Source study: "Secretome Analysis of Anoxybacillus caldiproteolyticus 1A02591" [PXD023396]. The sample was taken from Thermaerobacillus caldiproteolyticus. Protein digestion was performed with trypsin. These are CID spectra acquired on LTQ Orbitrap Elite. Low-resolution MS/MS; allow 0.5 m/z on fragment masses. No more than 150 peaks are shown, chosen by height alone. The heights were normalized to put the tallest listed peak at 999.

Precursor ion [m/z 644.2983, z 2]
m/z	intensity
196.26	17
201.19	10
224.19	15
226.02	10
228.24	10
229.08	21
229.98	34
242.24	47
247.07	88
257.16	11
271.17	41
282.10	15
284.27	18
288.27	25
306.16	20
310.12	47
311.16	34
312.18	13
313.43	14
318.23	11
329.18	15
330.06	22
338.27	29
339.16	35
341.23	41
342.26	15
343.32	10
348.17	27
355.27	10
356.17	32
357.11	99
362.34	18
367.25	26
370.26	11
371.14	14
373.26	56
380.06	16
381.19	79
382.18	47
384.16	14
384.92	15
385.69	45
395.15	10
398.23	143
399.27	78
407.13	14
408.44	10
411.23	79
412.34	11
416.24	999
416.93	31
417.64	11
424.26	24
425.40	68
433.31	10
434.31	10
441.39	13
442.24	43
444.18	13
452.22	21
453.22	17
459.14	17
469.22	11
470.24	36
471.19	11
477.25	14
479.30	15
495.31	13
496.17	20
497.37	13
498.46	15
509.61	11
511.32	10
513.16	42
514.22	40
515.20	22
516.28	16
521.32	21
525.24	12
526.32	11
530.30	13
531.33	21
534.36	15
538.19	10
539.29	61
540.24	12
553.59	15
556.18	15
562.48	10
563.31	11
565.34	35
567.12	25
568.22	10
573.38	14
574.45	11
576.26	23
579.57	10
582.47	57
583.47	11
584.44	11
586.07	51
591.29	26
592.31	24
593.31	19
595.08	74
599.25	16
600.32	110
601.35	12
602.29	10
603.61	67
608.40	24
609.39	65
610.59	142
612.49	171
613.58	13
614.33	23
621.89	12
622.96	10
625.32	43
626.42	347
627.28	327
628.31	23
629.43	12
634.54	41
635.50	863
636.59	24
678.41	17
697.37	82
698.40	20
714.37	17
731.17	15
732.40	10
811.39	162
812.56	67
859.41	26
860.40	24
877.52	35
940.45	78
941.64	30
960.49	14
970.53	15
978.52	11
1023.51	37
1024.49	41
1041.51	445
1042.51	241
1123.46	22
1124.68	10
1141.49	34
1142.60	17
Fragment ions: 310.12 (y2), 411.23 (y3), 539.29 (y4), 697.37 (y6), 811.39 (y7), 940.45 (y8), 1041.51 (y9), 247.07 (b2), 348.17 (b3), 591.29 (b5), 877.52 (b8), 1141.49 (b10), 1023.51 (y9-H2O), 1024.49 (y9-NH3), 229.08 (b2-H2O), 330.06 (b3-H2O), 859.41 (b8-H2O), 1123.46 (b10-H2O), 635.50 (p-H2O(2+)), 412.34 (y3 M+1), 540.24 (y4 M+1), 698.40 (y6 M+1), 812.56 (y7 M+1), 941.64 (y8 M+1), 1042.51 (y9 M+1), 1142.60 (b10 M+1)
Likeliest peptide: VM(ox)TENSAQTYK
Reliability: firm
Molecular formula: C53H86N14O21S | Intensity explained: 34% | Bond coverage: 8 of 10 | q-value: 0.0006 | Source protein: Dihydrolipoyl dehydrogenase (HNR31_000918, A0A7W0BXL3) | Taxon: Thermaerobacillus caldiproteolyticus | Measured neutral mass: 1286.582 Da | Order taken from the database: V1-M2, S6-A7